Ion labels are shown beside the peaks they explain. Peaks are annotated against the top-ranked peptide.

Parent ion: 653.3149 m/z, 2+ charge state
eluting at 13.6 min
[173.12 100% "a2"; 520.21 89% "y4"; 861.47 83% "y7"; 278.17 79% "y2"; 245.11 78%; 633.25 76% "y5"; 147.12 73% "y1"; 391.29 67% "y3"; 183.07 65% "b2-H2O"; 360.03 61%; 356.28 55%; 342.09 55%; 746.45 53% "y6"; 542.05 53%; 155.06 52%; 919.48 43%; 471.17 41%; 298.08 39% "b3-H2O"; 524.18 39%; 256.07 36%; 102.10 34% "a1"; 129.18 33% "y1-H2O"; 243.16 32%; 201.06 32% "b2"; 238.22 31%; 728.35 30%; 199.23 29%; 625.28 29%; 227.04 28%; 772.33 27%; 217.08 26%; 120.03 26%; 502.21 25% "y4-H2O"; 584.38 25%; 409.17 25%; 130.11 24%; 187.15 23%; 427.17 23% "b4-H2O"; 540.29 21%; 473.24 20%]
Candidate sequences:
1. EADEDLLEIMK (confidence 0.99)
Molecular formula: C55H92N12O22S
Monoisotopic mass: 1304.6170 Da
Explained intensity: 49%
Bonds covered: 8 of 10
Measured neutral mass: 1304.615 Da
Stretches of unproven order: E1-A2, D3-E4

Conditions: Enzymatic digestion was performed using trypsin. The experiment used Orbitrap Fusion Lumos as its mass spectrometer. Fragments were measured at unit resolution, so match them within 0.5 m/z.